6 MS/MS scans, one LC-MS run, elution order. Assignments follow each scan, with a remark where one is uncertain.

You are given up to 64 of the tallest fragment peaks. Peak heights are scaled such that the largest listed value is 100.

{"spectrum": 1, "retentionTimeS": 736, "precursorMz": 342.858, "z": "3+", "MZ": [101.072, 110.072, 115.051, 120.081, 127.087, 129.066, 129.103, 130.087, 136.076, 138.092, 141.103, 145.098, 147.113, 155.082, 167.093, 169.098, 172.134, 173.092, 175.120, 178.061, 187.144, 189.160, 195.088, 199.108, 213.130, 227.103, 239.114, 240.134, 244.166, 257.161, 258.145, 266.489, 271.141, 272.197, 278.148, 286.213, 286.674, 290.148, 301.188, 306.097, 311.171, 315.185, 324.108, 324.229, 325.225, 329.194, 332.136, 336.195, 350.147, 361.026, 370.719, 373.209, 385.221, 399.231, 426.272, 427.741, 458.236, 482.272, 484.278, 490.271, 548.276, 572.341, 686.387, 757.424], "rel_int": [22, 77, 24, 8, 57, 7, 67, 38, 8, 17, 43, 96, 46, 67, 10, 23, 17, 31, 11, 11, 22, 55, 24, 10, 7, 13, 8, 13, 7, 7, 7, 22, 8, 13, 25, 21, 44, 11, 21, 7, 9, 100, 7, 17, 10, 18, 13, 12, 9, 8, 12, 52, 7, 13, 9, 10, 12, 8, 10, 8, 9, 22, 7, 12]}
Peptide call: TAPAAK(gg)PEK 85%
Fragment assignments: y1-H2O = 129.103; y1-NH3 = 130.087; a2 = 145.098; y1 = 147.113; b2-H2O = 155.082; b2 = 173.092; int(APA) = 240.134; y2-H2O = 258.145; int(APAA) = 311.171; y3 = 373.209; int(AAK(gg)) = 385.221; y7^2+ = 427.741; int(PAAK(gg)) = 482.272; y5 = 686.387; y6 = 757.424

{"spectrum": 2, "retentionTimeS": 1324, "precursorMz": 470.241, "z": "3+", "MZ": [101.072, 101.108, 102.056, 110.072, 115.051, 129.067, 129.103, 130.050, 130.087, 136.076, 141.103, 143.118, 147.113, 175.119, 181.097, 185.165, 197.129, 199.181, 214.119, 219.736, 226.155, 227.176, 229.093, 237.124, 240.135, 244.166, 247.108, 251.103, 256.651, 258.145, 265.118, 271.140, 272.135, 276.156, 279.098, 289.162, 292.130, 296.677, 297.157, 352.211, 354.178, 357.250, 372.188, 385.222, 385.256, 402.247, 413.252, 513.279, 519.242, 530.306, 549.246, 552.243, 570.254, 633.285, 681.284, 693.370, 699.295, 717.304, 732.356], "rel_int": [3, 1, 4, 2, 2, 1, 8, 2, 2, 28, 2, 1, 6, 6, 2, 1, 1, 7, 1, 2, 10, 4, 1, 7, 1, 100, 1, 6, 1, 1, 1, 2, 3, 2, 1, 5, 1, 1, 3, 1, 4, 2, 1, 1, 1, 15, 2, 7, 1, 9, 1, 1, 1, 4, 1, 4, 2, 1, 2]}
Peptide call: TYK(gg)GIVNNEEK 95%
Fragment assignments: imm. K = 101.108; imm. E = 102.056; y1-H2O = 129.103; y1-NH3 = 130.087; imm. Y = 136.076; y1 = 147.113; a2 = 237.124; b2-H2O = 247.108; y2-H2O = 258.145; b2 = 265.118; y2 = 276.156; y4 = 519.242; y5 = 633.285; y6 = 732.356

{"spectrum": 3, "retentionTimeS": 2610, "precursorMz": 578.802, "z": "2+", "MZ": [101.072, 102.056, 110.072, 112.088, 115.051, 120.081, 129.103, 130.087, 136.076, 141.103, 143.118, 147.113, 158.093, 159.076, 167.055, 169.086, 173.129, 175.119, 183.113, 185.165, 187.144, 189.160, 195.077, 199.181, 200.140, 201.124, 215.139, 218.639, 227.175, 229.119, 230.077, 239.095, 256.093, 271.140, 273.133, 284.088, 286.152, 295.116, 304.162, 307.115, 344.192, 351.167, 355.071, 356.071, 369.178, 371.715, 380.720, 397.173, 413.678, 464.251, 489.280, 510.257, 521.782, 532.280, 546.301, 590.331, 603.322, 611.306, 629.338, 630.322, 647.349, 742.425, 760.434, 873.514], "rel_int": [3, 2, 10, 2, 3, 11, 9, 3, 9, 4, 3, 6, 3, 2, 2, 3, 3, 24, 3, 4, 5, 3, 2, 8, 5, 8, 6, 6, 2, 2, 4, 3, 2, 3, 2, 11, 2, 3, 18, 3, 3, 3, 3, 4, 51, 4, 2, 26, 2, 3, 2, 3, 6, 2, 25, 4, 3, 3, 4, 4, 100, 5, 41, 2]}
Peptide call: QMHLTKNER 70%
Fragment assignments: a1 = 101.072; imm. E = 102.056; imm. H = 110.072; imm. R-NH3 = 112.088; y1-NH3 = 158.093; y1 = 175.119; int(LT-CO) = 187.144; int(LT) = 215.139; y2-H2O = 286.152; y2 = 304.162; int(TKN) = 344.192; y6-H2O^2+ = 371.715; y6^2+ = 380.720; y4 = 546.301; y5-H2O = 629.338; y5-NH3 = 630.322; y5 = 647.349; y6-H2O = 742.425; y6 = 760.434

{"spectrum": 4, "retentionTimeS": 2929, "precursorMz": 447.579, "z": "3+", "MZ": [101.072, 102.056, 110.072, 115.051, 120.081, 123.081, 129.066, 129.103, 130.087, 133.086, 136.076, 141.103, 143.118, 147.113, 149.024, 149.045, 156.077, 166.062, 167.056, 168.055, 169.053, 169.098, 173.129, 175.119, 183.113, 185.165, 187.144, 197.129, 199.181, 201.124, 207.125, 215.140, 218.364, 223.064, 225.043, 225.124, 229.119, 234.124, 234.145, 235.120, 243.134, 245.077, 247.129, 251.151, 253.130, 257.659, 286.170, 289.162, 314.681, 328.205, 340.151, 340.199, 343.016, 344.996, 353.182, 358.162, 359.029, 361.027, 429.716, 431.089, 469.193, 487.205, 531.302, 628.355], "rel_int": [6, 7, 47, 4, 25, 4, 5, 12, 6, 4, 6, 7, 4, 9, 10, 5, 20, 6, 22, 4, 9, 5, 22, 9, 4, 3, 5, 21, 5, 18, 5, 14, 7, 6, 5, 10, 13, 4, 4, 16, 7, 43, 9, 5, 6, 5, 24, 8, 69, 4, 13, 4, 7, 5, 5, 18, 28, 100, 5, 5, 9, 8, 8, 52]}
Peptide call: EIDELIPK(gg)NR 95%
Fragment assignments: a1 = 102.056; y1 = 175.119; a2 = 215.140; b2-H2O = 225.124; b2 = 243.134; y2 = 289.162; y4^2+ = 314.681; b3-H2O = 340.151; b3 = 358.162; b4-H2O = 469.193; b4 = 487.205; y3 = 531.302; y4 = 628.355

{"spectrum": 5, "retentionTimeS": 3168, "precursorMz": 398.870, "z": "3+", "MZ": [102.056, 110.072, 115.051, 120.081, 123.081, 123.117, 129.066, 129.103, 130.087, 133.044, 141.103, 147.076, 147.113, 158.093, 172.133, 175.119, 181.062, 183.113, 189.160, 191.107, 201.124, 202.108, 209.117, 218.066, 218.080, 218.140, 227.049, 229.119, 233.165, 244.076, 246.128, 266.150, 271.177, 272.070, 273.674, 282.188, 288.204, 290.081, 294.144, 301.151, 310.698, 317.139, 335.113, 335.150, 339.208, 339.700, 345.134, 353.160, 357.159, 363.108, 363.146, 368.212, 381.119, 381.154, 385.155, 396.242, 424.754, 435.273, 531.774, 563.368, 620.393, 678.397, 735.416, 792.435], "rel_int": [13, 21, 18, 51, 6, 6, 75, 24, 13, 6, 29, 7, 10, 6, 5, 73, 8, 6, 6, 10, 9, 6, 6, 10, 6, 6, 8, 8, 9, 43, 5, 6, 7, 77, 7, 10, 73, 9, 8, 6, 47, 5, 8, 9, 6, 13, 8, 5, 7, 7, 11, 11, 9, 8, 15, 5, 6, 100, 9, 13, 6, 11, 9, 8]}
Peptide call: EC(cam)LDK(gg)FLR 95%
Fragment assignments: a1 = 102.056; imm. F = 120.081; imm. C(cam) = 133.044; y1-NH3 = 158.093; y1 = 175.119; int(LD-CO) = 201.124; y3^2+ = 218.140; int(LD) = 229.119; y2-NH3 = 271.177; b2-H2O = 272.070; y2 = 288.204; b2 = 290.081; y4^2+ = 339.208; b3-H2O = 385.155; y3 = 435.273; y5 = 792.435

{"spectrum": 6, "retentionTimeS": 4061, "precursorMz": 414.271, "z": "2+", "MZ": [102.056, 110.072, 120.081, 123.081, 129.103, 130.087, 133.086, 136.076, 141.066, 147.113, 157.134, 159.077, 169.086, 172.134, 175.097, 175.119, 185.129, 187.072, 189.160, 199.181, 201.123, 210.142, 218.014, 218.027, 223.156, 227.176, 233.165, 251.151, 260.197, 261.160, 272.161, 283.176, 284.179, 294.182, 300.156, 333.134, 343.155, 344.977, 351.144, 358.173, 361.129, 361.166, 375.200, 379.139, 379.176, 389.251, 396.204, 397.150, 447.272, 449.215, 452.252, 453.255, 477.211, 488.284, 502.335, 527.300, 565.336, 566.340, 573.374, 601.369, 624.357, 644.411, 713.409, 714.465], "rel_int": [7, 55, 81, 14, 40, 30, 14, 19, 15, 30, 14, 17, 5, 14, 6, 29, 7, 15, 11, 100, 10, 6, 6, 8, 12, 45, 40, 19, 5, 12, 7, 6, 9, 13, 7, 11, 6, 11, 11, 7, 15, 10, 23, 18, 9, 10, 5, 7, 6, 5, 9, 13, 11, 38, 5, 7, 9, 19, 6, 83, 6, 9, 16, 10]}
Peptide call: LLLLAER 85%
Fragment assignments: imm. E = 102.056; y1 = 175.119; a2 = 199.181; b2 = 227.176; y3-NH3 = 358.173; y3 = 375.200; y4 = 488.284; y5 = 601.369

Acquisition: Sample organism: Homo sapiens. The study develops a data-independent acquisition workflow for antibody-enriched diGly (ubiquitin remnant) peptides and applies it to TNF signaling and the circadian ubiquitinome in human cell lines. Conditions of this sample: strain: U2OS; material: cells; treatment: MG132 (proteasome inhibitor); dose: 10 µM; time: 4 h; medium: DMEM with 10% fetal bovine serum; extract: diGly (K-ε-GG) antibody enrichment; fraction: pool P2. enzyme=trypsin. The fragmentation method was HCD, and the measurements were made on Q Exactive.